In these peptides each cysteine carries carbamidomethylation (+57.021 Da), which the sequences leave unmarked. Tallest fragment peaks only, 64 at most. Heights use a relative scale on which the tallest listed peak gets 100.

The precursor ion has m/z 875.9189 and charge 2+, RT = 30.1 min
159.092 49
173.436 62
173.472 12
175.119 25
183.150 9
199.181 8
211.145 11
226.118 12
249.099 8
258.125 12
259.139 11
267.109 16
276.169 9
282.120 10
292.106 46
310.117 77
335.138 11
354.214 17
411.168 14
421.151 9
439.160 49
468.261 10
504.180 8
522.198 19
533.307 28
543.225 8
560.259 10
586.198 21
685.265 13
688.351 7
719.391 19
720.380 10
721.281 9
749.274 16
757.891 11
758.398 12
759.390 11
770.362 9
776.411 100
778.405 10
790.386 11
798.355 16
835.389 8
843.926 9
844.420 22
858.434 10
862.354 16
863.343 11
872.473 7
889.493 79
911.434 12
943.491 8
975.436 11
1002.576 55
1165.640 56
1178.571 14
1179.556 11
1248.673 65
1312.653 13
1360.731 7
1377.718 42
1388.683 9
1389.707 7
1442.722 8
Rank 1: GDHEM[Oxidation]YLLGWGTVTR
Confidence: 0.99
Molecular formula: C77H115N21O24S
Monoisotopic mass: 1749.8145 Da
Error: +5.0 ppm
Backbone bonds with an ion: 10 of 14
Protein match: ABC transporter, substrate-binding protein, family 5 (oppA3, D5RBV3)
Taxon: Fusobacterium nucleatum
Neutral mass: 1749.823 Da
Stretches of unproven order: G1-H3, G11-V13
Marked peaks: 159.092 = Imm-W, 175.119 = y1, 249.099 = internal HE-H2O, 259.139 = y2-NH3, 267.109 = internal HE, 276.169 = y2, 282.120 = a3, 292.106 = b3-H2O, 310.117 = b3, 411.168 = a4, 421.151 = b4-H2O, 439.160 = b4, 522.198 = b5-CH4SO, 533.307 = y5, 586.198 = b5, 685.265 = b6-CH4SO, 719.391 = y6, 749.274 = b6, 758.398 = y7-H2O, 759.390 = y7-NH3, 776.411 = y7, 843.926 = precursor-CH4SO 2+, 862.354 = b7, 872.473 = y8-NH3, 889.493 = y8, 911.434 = b8-CH4SO, 975.436 = b8, 1002.576 = y9, 1165.640 = y10, 1377.718 = y12-CH4SO

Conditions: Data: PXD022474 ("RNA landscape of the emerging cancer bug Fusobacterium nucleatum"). Material from Fusobacterium nucleatum subsp. nucleatum ATCC 23726 was analysed. Recorded for this sample: strain: ATCC 23726. Digest: trypsin. The peptide ions were fragmented by HCD; the mass spectrometer was Orbitrap Fusion.